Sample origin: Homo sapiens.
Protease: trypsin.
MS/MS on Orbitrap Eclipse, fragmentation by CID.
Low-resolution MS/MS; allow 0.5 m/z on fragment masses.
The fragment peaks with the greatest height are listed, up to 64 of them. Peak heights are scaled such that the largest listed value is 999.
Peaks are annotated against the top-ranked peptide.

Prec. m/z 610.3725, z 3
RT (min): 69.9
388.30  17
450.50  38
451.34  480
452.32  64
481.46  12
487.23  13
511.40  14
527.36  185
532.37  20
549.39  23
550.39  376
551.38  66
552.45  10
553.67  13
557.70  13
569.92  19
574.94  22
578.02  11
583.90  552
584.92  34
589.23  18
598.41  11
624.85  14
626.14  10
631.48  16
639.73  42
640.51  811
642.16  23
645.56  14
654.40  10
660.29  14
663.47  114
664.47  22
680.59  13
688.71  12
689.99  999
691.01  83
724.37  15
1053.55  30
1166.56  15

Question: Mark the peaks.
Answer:
451.34: y_1 +K[+304.2071]
550.39: y_2 +V
663.47: y_3 +L
1053.55: b_7
527.36: b_7^2
583.90: b_8^2 +L
640.51: b_9^2 +L
689.99: b_10^2 +V
574.94: b_8-H2O^2
452.32: y_1 13C
551.38: y_2 13C
664.47: y_3 13C

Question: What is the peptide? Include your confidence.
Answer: {"[+304.2071]-TGYLEQGLLVK[+304.2071]": 0.99}

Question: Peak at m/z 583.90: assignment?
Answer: m/z 583.90 represents b_8^2, namely the first 8 residues (TGYLEQGL), charge 2+.

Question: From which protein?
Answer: Cyclic nucleotide-gated channel alpha-1 (CNGA1, P29973), residues 217 to 227.